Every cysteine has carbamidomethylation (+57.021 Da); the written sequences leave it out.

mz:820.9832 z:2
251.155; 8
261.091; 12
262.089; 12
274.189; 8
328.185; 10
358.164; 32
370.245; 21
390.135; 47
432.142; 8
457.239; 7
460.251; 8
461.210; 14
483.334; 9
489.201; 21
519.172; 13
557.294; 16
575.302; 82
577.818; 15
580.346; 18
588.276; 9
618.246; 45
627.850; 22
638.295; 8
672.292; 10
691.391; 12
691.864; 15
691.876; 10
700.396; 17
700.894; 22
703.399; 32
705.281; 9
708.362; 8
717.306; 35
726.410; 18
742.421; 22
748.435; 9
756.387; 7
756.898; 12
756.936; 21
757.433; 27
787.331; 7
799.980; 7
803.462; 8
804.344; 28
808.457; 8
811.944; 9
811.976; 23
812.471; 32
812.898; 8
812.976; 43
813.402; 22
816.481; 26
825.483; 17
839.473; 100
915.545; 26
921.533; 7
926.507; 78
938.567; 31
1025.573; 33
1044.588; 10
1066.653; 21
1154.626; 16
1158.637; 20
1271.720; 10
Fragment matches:
575.302	y5
703.399	y6 +K
816.481	y7 +I
915.545	y8 +V
1044.588	y9 +E
1158.637	y10 +N
1271.720	y11 +L
700.396	y12++ +Q
756.936	y13++ +L
370.245	b3 +KLQ
483.334	b4 +L
726.410	b6 +NE
825.483	b7 +V
938.567	b8 +I
1066.653	b9 +K
557.294	y5-H2O
627.850	y11-NH3++
691.391	y12-H2O++
691.876	y12-NH3++
580.346	b5-NH3
808.457	b7-NH3
921.533	b8-NH3
811.976	prec-H2O++
812.471	prec-NH3++
700.894	y12++ isotope
757.433	y13++ isotope
812.976	prec-NH3++ isotope
Interpretation: KLQLNEVIKPTTEK
Estimated confidence: very strong, 99%
Mods: none | Mass error: +0.6 ppm | Explained intensity: 45% | Order not shown by the fragments: P10-K14

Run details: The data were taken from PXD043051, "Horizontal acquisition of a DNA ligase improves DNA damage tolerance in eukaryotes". Sample: Adineta vaga. Recorded for this sample: material: whole animal soluble protein extract. Digestion was done with trypsin. The mass spectrometer was timsTOF Pro.